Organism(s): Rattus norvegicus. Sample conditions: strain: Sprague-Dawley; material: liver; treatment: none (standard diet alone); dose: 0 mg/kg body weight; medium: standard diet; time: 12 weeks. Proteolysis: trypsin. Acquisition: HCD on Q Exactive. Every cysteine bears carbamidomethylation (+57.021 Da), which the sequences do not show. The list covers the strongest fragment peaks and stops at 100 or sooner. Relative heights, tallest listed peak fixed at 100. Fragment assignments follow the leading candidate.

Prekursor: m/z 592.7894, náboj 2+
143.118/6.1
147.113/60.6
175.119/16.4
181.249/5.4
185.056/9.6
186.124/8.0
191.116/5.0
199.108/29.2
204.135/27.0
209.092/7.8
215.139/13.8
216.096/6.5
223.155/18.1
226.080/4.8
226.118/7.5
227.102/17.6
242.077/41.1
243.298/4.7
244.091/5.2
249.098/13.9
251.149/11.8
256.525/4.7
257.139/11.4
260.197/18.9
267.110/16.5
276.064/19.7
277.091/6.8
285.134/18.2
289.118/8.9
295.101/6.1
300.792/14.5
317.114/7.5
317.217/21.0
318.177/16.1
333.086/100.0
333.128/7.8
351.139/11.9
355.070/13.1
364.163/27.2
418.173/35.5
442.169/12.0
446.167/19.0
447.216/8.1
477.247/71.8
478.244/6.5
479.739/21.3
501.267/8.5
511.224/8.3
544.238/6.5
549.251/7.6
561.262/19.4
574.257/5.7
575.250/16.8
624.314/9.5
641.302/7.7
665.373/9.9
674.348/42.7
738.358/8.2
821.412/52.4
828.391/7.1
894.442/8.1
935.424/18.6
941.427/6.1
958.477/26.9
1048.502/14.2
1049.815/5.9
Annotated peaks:
y1: 147.113
y2: 204.135
y3: 318.177
y4: 447.216
y5: 561.262
y6: 674.348
y7: 821.412
y8: 958.477
y8++: 479.739
b2: 227.102
b3: 364.163
b4: 511.224
b5: 624.314
b6: 738.358
y2-H2O: 186.124
y5-NH3: 544.238
b2-H2O: 209.092
a2: 199.108
Interpretation: PEHFLNENGK
Estimated probability: 99%
Also possible: none
PTMs: none
Molecular formula: C52H77N15O17
Matched intensity: 36%
Backbone bonds with an ion: 8 of 9
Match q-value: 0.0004
Measured neutral mass: 1183.564 Da
Order not fixed by the main ion series: P1-E2